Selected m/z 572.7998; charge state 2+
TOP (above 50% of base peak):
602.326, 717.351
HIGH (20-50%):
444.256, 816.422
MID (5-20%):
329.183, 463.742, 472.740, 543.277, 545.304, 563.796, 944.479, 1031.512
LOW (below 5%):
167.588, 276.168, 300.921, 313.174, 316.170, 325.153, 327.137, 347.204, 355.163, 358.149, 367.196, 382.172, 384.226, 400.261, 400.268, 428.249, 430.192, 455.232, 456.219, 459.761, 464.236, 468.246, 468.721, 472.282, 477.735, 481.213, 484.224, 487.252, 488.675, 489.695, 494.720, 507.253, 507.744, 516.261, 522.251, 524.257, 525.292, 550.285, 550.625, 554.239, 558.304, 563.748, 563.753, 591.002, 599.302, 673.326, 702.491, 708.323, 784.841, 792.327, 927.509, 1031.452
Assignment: LSQVN[+0.9840]GTPATR (confident, 99%)
Modified residues: deamidation on N5; Elemental formula: C47H81N15O18; Calculated mass: 1143.5884 Da; Precursor error: -2.9 ppm; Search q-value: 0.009; Order taken from the database: T10-R11
Annotation:
y7 717.351
y6 602.326
y8 816.422
y4 444.256
y9-H2O 2+ 463.742
b3 329.183
b5 543.277
y10 1031.512
y9 944.479
y5 545.304
y9 2+ 472.740
precursor-H2O 2+ 563.796
y10-NH3 2+ 507.744
y3 347.204
y10 2+ 516.261
y10-H2O 2+ 507.253
y2 276.168
b4 428.249
internal-SQVN[+0.9840] 430.192

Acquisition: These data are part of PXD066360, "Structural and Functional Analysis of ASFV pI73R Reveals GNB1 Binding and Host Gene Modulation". Sample from Sus scrofa domesticus. Conditions of this sample: strain: WSL (wild boar lung cell line); material: cells; genotype: overexpression of ASFV pI73R-GFP. Proteins were subjected to digestion with trypsin. The instrument was timsTOF Pro.